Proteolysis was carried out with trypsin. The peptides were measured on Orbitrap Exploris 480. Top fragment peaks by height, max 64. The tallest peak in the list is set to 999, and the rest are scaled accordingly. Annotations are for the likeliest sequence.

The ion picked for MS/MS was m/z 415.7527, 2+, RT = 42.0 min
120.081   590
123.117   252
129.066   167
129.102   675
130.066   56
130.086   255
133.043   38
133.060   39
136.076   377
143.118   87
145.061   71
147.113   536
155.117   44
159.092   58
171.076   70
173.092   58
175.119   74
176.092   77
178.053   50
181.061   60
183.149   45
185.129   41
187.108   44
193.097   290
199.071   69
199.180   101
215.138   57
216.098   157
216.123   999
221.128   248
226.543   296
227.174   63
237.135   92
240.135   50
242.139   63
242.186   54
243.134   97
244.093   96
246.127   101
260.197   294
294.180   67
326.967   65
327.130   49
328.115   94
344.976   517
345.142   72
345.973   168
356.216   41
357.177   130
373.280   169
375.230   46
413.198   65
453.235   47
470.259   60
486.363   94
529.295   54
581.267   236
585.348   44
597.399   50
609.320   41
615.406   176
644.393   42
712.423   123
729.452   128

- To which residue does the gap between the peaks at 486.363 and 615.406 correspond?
  The match is glutamate (E): gap 129.043, residue mass 129.043.

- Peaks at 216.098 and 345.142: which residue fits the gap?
  The separation is 129.044, consistent with glutamate (E) at residue mass 129.043.

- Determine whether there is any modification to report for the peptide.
  No, there is none to report.

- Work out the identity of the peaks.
  129.10 [y1-H2O], 130.09 [y1-NH3], 147.11 [y1], 199.07 [b2-NH3], 216.10 [b2], 242.19 [y2-H2O], 260.20 [y2], 327.13 [b3-H2O], 328.12 [b3-NH3], 345.14 [b3], 356.22 [int. ELL], 357.18 [int. NEL], 373.28 [y3], 470.26 [int. NELL], 486.36 [y4], 597.40 [y5-H2O], 615.41 [y5], 712.42 [y6-NH3], 729.45 [y6]

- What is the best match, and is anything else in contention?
  TNELLLK, probability 0.99

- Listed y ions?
  y1, y2, y3, y4, y5 and y6.

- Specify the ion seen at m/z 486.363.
  The peak at m/z 486.363 is the ion y4, which here means the last 4 residues (LLLK), charge 1+.